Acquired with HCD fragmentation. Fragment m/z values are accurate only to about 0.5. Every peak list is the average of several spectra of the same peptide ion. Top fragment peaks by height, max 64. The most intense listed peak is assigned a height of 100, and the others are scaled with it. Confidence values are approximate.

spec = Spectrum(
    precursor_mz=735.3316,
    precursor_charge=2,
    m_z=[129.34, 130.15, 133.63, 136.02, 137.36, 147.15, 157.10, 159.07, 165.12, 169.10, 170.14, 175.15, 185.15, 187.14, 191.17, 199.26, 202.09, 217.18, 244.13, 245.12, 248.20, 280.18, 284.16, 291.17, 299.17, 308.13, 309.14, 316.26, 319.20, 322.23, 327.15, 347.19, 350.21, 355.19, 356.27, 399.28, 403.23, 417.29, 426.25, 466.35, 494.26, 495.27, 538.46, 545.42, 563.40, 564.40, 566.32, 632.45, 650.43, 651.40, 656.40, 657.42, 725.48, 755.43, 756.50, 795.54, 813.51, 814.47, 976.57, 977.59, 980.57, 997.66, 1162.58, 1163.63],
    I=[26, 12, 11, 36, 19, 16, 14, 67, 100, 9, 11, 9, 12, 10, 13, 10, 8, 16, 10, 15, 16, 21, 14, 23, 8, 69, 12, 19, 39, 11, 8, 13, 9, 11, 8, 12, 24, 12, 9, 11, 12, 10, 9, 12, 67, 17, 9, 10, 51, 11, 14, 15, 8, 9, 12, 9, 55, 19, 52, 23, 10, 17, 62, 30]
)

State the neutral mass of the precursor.
Mass (neutral) 1468.649 Da, computed as (m/z − 1.00728) × 2.

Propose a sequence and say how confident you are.
FC[Carbamidomethyl]WYYSPFATK (0.99)

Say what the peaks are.
147.15 y1; 248.20 y2; 319.20 y3; 466.35 y4; 563.40 y5; 650.43 y6; 813.51 y7; 976.57 y8; 1162.58 y9; 308.13 b2; 494.26 b3; 657.42 b4; 280.18 a2; 136.02 imm(Y); 159.07 imm(W); 564.40 y5 13C; 651.40 y6 13C; 814.47 y7 13C; 977.59 y8 13C; 1163.63 y9 13C